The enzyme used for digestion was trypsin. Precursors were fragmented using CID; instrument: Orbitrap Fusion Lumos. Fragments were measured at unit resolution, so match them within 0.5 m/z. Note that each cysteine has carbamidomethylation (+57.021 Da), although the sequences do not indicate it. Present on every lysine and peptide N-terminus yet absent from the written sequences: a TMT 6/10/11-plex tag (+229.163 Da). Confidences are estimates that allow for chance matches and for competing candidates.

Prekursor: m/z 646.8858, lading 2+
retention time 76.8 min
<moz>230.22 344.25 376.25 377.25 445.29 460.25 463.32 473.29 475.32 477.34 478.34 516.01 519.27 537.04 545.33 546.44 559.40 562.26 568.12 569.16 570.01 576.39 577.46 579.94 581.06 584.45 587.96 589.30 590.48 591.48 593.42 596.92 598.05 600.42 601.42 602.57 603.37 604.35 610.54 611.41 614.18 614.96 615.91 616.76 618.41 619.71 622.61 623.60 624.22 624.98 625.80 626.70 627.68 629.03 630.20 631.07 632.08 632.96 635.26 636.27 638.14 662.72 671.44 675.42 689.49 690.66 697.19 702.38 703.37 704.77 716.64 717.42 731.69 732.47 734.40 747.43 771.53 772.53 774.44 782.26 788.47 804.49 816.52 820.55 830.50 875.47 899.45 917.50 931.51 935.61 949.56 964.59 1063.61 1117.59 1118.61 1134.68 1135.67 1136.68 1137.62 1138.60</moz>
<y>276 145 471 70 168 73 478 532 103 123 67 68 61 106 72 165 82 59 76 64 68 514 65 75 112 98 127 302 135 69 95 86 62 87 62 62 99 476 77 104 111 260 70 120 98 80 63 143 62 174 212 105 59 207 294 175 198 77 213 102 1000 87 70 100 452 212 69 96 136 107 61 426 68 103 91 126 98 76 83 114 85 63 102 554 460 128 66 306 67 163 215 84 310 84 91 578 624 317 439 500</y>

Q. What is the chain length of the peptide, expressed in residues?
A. Residue count: 7.

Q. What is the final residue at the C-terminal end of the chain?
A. Lysine, K.

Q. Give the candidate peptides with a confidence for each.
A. NEMLLSK
Est. probability: 99%

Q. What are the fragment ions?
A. 638.14 [precursor-18(2+)] | 820.55 [y5] | 473.29 [b2] | 576.39 [y3] | 463.32 [y2] | 604.35 [b3] | 376.25 [y1] | 830.50 [b5] | 689.49 [y4] | 717.42 [b4] | 917.50 [b6] | 949.56 [y6] | 690.66 [y4 isotope] | 445.29 [a2 or y2-18] | 344.25 [b1] | 475.32 [y6(2+)] | 559.40 [y3-17] | 671.44 [y4-18] | 377.25 [y1 isotope] | 931.51 [y6-18] | 899.45 [b6-18] | 577.46 [y3 isotope]